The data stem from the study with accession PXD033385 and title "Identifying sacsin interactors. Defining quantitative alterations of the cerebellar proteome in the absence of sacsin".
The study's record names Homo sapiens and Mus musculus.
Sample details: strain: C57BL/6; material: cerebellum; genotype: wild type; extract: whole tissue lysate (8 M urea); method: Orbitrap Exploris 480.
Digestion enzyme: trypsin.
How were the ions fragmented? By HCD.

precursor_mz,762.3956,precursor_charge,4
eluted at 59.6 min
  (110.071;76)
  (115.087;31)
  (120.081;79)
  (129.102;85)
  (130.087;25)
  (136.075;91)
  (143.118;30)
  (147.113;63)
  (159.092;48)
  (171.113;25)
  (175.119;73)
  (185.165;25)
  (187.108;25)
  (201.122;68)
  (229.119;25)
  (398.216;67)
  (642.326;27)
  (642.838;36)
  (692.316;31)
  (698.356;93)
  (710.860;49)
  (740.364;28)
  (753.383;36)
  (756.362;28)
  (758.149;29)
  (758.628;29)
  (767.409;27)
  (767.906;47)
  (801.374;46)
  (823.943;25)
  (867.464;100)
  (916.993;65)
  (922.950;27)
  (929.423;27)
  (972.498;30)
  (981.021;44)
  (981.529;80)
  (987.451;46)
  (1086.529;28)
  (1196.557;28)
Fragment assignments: H immonium (110.071) | F immonium (120.081) | W immonium (159.092) | y1 (175.119) | int(VS) (187.108) | int(SL) (201.122) | int(LHF) (398.216) | y11(2+) (642.326) | y12(2+) (710.860) | prec-NH3(4+) (758.149) | y13(2+) (767.409) | y13(2+) iso1 (767.906) | b7 (801.374) | y14(2+) (823.943) | y15(2+) (867.464) | y16(2+) (916.993) | y17-NH3(2+) (972.498) | y17(2+) (981.021) | y17(2+) iso1 (981.529) | b8 (987.451) | b9 (1086.529) | b10-H2O (1196.557)
Possible identities:
- LREDEGTWVQVSLLHFVPTREANGHR, 90%
PTMs: none | Elemental formula: C134H208N42O40 | Calculated monoisotopic mass: 3045.5533 Da | Mass error: -0.0 ppm | Cleavages seen: 10 of 25